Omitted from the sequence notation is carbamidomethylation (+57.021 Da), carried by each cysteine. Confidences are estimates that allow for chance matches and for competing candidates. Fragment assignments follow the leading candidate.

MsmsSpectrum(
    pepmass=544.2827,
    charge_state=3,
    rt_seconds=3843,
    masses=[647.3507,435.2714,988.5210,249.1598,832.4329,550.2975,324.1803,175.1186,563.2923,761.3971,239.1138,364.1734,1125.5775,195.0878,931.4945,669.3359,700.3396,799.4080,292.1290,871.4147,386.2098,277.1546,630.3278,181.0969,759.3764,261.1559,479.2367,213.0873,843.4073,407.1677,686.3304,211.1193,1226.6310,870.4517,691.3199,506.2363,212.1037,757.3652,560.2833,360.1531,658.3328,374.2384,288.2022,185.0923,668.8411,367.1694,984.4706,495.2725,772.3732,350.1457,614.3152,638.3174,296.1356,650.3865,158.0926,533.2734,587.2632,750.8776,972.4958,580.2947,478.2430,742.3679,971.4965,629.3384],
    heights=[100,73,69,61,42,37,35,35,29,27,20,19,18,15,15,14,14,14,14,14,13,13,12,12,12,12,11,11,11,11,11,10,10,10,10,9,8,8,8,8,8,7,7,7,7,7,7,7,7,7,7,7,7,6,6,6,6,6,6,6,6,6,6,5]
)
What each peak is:
mz,ion
175.1186,y1 +R
288.2022,y2 +L
435.2714,y3 +F
550.2975,y4 +D
647.3507,y5 +P
324.1803,y5++
761.3971,y6 +N
832.4329,y7 +A
931.4945,y8 +V
988.5210,y9 +G
1125.5775,y10 +H
563.2923,y10++
1226.6310,y11 +T
759.3764,y13++ +YQ
277.1546,b2 +IY
700.3396,b6
799.4080,b7 +V
870.4517,b8 +A
158.0926,y1-NH3
533.2734,y4-NH3
629.3384,y5-H2O
630.3278,y5-NH3
971.4965,y9-NH3
668.8411,y12-H2O++
669.3359,y12-NH3++
249.1598,a2
185.0923,internal PD-CO
195.0878,internal HG
211.1193,internal TH-CO
212.1037,internal NP
213.0873,internal PD
239.1138,internal TH
292.1290,internal YQ
296.1356,internal THG
360.1531,internal PDF
367.1694,internal QTH
972.4958,y9-NH3 M+1
Candidate: IYQTHGVANPDFLR
Estimated probability: 99%
Elemental formula: C74H111N21O21 | Calculated monoisotopic mass: 1629.8263 Da | Matched intensity: 77% | Cleavages seen: 13 of 13 | Organism: Cupriavidus metallidurans | Precursor neutral mass: 1629.826 Da | Order taken from the database: none

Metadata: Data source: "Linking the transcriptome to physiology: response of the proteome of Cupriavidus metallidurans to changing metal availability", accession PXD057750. The sample under study is from Cupriavidus metallidurans CH34. Experimental condition: medium: Tris-buffered mineral salt medium with sodium gluconate. Digestion: trypsin. The fragmentation method was HCD, and the measurements were made on Orbitrap Exploris 480.